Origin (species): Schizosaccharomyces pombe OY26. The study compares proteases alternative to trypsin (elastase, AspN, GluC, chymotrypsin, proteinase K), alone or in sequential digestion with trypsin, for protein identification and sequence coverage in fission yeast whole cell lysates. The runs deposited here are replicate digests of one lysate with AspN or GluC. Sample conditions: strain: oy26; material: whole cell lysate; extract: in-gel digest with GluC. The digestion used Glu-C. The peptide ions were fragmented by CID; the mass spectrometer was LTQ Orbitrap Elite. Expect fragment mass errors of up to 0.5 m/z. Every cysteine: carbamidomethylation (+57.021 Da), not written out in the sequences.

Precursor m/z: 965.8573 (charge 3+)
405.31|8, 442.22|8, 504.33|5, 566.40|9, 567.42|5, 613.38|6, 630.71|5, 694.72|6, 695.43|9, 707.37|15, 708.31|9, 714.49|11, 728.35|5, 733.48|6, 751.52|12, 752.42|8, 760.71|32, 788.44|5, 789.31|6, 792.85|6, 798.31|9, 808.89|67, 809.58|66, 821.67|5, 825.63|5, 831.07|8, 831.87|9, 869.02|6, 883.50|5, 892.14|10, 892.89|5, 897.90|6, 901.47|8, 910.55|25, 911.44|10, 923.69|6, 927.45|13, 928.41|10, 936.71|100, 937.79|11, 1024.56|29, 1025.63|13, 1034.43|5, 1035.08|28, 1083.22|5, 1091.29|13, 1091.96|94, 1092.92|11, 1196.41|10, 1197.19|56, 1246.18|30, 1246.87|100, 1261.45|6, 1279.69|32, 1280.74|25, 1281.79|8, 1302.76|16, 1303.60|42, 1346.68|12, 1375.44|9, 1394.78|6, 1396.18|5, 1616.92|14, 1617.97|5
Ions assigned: 405.31 -> y4 | 714.49 -> y7 | 927.45 -> y9 | 1024.56 -> y10 | 1279.69 -> y13 | 1394.78 -> y14 | 442.22 -> b4 | 910.55 -> b8 | 613.38 -> b11²⁺ | 751.52 -> b13²⁺ | 1616.92 -> b14 | 808.89 -> b14²⁺ | 901.47 -> b16²⁺ | 936.71 -> b17²⁺ | 1034.43 -> b19²⁺ | 1091.96 -> b20²⁺ | 760.71 -> b21³⁺ | 798.31 -> b22³⁺ | 1246.18 -> b23²⁺ | 1302.76 -> b24²⁺ | 1346.68 -> b25²⁺ | 892.14 -> b16-H2O²⁺ or b25-H2O³⁺ | 911.44 -> b8 M+1 | 1025.63 -> y10 M+1 | 1280.74 -> y13 M+1 | 1617.97 -> b14 M+1
ID: GRDLKVQIPFAYLDPSAPVNPIVLSGE
Confidence in the match: firm
Modifications: none; Calculated monoisotopic mass: 2894.5542 Da; Mass error: -1.4 ppm; Species: Schizosaccharomyces pombe; Order not fixed by the main ion series: G1-L4, K5-I8, P9-A11, Y12-L13, P15-S16, G26-E27